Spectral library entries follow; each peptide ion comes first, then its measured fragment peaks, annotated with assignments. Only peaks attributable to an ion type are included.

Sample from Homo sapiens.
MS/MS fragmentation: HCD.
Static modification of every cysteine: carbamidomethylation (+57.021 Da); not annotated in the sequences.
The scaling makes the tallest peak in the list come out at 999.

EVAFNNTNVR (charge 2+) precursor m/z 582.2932
84.04	57	E-H2O immonium
87.06	48	N immonium
102.06	66	a1+
120.08	999	F immonium
175.12	281	y1+
191.12	280	int(AF-CO)
201.12	925	a2+
211.11	151	b2-H2O+
219.11	84	int(AF)
229.12	314	b2+
262.12	90	int(FN)
274.19	81	y2+
282.15	159	b3-H2O+
300.16	104	b3+
333.16	38	int(AFN)
388.23	91	y3+
424.21	54	y7-NH3++
432.72	34	y7++
489.28	139	y4+
586.30	55	y5-NH3+
603.32	258	y5+
700.34	121	y6-NH3+
717.36	467	y6+
847.40	38	y7-NH3+
864.43	193	y7+
935.47	205	y8+
How sure: 99%

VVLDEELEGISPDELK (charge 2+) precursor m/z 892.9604
102.06	280	E immonium
129.10	373	y1-H2O+
147.11	350	y1+
171.15	999	a2+
185.09	94	int(SP)
199.14	904	b2+
201.12	247	int(IS)
213.09	124	int(PD)
215.14	269	int(EL-CO)
217.08	238	int(DE-CO)
229.12	225	int(LD)
243.13	133	int(EL)
245.08	363	int(DE)
259.09	101	int(EE)
260.20	101	y2+
300.15	108	int(LEG)
342.13	311	int(PDE)
358.16	369	int(LDE)
374.12	245	int(DEE)
427.26	90	b4+
429.16	81	int(SPDE)
455.21	113	int(PDEL)
457.23	122	int(VLDE)
487.20	147	int(LDEE)
601.32	705	y5+
685.34	117	b6+
688.35	873	y6+
858.45	706	y8+
987.50	430	y9+
1100.58	99	y10+
1101.58	134	y10+ isotope
1229.64	123	y11+
1473.69	116	y13+
How sure: 99%